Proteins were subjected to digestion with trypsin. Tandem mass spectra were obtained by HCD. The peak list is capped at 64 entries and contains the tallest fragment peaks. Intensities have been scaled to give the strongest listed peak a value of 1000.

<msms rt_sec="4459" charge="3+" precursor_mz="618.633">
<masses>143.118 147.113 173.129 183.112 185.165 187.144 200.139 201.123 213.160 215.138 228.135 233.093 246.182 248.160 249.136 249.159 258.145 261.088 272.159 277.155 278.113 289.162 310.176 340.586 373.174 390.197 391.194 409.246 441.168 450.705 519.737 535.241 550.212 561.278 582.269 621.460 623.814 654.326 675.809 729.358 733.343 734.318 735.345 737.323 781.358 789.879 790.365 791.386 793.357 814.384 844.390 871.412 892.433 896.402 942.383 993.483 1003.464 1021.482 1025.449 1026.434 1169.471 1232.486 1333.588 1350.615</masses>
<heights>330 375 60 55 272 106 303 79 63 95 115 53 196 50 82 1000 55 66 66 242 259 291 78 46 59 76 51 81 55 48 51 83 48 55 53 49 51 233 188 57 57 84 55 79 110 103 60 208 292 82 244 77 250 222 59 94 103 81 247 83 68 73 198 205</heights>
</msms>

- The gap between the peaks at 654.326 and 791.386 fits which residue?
  Peak-to-peak difference 137.060; matches histidine (H), residue mass 137.059.

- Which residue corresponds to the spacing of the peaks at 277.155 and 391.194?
  That is a gap of 114.039, so it matches asparagine (N) (residue mass 114.043).

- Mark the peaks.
  y1 +K 147.11, y2 +V 246.18, y3 +Y 409.25, y5 +NM 654.33, y6 +H 791.39, y7 +T 892.43, y9++ +TQ 561.28, y11 +DN 1350.62, y11++ 675.81, b2 +IY 277.16, b3 +N 391.19, b6 +LDN 733.34, y8-NH3 1003.46, y11-NH3 1333.59, a2 249.16

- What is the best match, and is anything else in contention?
  IYNLDNTQTHNMYVK (near certain)

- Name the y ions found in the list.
  y1, y2, y3, y5, y6, y7, y9 and y11.

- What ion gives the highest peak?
  m/z 249.159, ion a2, the first 2 residues (IY), charge 1+, minus CO.